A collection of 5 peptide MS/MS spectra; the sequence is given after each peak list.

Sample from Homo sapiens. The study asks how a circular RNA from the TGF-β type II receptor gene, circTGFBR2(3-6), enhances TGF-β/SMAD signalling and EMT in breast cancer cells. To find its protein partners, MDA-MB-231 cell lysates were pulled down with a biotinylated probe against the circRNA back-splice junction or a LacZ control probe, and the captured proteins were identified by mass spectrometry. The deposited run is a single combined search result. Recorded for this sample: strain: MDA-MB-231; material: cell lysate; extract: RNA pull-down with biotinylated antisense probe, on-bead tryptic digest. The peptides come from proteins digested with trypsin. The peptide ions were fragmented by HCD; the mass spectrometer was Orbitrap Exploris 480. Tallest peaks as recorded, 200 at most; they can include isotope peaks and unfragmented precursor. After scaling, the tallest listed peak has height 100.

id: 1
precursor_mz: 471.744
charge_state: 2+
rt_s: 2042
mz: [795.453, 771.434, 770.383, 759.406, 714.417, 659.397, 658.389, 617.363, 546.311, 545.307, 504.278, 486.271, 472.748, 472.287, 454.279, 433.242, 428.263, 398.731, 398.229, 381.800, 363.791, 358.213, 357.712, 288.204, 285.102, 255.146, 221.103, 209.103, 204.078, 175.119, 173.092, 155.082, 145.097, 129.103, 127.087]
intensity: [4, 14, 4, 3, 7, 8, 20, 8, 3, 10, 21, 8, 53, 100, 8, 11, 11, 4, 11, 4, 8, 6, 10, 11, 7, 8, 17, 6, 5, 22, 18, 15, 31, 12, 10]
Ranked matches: {"M(ox)HLQEIR": "confident"}
Mods: oxidation on M1 | Formula: C39H67N13O12S | Explained intensity: 24% | Bonds covered: 5 of 6 | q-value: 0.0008
Ion assignments:
- y1, 175.119
- b2-CH4SO, 221.103
- b2, 285.102
- y2, 288.204
- y6^2, 398.229
- y6^2+i, 398.731
- y4, 545.307
- y4+i, 546.311
- y5, 658.389
- y5+i, 659.397
- y6, 795.453

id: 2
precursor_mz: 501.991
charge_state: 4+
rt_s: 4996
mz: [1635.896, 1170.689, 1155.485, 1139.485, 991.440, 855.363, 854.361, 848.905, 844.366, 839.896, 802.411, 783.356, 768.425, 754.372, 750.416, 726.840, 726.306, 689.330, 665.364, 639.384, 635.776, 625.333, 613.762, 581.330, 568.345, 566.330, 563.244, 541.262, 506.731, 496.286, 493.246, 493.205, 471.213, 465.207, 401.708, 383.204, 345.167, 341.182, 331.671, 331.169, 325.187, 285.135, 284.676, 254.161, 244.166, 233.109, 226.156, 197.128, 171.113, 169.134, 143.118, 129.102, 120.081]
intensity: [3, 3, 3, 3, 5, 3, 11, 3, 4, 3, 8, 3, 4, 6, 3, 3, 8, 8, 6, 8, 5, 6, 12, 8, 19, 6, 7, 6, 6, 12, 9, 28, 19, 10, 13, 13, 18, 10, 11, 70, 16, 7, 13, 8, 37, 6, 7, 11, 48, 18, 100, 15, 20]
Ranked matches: {"RPELEEIFHQYSGEDR": "probable"}
Mods: none | Formula: C87H129N25O30 | Explained intensity: 13% | Bonds covered: 8 of 15 | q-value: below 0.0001
Ion assignments:
- immonium F, 120.081
- b2, 254.161
- b3, 383.204
- b4, 496.286
- y5, 563.244
- b5, 625.333
- y6, 726.306
- b6, 754.372
- y7, 854.361
- y7+i, 855.363

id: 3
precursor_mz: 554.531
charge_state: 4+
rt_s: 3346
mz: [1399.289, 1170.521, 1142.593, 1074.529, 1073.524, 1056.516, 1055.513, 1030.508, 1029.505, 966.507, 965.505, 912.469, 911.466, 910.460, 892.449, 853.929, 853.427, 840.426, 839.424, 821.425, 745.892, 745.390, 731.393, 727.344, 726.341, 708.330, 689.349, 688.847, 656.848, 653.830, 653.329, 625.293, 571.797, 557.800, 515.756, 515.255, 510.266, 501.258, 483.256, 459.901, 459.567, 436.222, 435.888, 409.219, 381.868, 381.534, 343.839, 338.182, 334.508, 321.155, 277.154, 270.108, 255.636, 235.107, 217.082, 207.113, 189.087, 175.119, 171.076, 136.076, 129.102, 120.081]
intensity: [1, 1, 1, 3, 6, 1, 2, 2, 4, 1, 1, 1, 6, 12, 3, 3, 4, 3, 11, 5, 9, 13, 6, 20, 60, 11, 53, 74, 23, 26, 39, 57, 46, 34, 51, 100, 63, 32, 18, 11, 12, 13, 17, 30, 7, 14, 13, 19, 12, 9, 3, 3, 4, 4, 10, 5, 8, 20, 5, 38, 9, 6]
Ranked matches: {"KRHEM(ox)PPHIYAITDTAYR": "confident"}
Mods: oxidation on M5 | Formula: C98H151N29O28S | Explained intensity: 86% | Bonds covered: 11 of 17 | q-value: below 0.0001
Ion assignments:
- immonium Y, 136.076
- y1, 175.119
- internal TD-CO, 189.087
- internal YA-CO, 207.113
- internal TD, 217.082
- internal YA, 235.107
- y4^2, 255.636
- internal IY, 277.154
- y2-NH3, 321.155
- y2, 338.182
- b8^3, 343.839
- b9^3, 381.534
- b9^3+i, 381.868
- y3, 409.219
- b10^3, 435.888
- b10^3+i, 436.222
- b11^3, 459.567
- b11^3+i, 459.901
- y4, 510.266
- b8^2, 515.255
- b8^2+i, 515.756
- b9^2, 571.797
- y5, 625.293
- b10^2, 653.329
- b10^2+i, 653.830
- b11^2, 688.847
- b11^2+i, 689.349
- y6-H2O, 708.330
- y6, 726.341
- y6+i, 727.344
- b6-CH4SO, 731.393
- b12^2, 745.390
- b12^2+i, 745.892
- y7, 839.424
- y7+i, 840.426
- b14^2, 853.427
- b14^2+i, 853.929
- b7, 892.449
- y8, 910.460
- y8+i, 911.466
- y8+2i, 912.469
- b8-CH4SO, 965.505
- b8-CH4SO+i, 966.507
- b8, 1029.505
- b8+i, 1030.508
- y9-H2O, 1055.513
- y9-H2O+i, 1056.516
- y9, 1073.524
- y9+i, 1074.529
- b9, 1142.593

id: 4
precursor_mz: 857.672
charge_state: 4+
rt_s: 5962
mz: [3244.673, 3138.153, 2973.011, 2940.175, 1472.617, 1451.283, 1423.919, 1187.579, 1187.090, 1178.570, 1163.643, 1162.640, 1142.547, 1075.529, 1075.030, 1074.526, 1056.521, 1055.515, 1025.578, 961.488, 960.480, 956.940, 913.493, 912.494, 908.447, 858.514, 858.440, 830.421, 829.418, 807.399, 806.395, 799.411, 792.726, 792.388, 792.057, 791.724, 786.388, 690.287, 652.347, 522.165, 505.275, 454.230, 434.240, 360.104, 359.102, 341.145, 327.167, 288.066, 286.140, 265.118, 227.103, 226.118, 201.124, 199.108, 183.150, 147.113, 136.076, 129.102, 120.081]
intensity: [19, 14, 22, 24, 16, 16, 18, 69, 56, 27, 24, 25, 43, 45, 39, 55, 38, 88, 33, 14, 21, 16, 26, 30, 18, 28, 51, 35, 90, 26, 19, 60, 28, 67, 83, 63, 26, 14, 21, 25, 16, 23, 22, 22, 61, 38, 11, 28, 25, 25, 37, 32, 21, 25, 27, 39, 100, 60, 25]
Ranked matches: {"KEGTGWGLPEPQGNDDNDQKVHLIFFGSSVR": "probable"}
Mods: none | Formula: C151H227N43O49 | Explained intensity: 52% | Bonds covered: 9 of 30 | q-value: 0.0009
Ion assignments:
- immonium F, 120.081
- internal PE-CO, 199.108
- internal PQ, 226.118
- internal PE, 227.103
- y5, 505.275
- y6, 652.347
- y21^3, 791.724
- y21^3+i, 792.057
- y21^3+2i, 792.388
- y21^3+3i, 792.726
- y7, 799.411
- b8, 829.418
- b8+i, 830.421
- y8, 912.494
- y8+i, 913.493
- y9, 1025.578
- b10, 1055.515
- b10+i, 1056.521
- y19^2, 1074.526
- y19^2+i, 1075.030
- y19^2+2i, 1075.529
- y10, 1162.640
- y10+i, 1163.643
- y21-NH3^2, 1178.570
- y21^2, 1187.090

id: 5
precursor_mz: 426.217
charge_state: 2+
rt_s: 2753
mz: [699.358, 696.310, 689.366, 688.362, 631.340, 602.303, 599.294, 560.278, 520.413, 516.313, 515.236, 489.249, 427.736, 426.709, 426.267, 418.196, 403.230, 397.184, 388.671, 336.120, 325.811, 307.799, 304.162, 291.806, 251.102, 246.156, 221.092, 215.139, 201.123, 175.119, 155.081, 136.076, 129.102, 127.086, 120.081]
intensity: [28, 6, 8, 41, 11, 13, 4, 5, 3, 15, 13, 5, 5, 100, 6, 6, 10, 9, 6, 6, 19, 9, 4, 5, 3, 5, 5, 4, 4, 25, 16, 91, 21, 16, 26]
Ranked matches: {"YGDIVER": "confident"}
Mods: none | Formula: C37H58N10O13 | Explained intensity: 39% | Bonds covered: 6 of 6 | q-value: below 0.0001
Ion assignments:
- immonium Y, 136.076
- y1, 175.119
- b2, 221.092
- y2, 304.162
- b3, 336.120
- y3, 403.230
- y4, 516.313
- y5, 631.340
- y6, 688.362
- y6+i, 689.366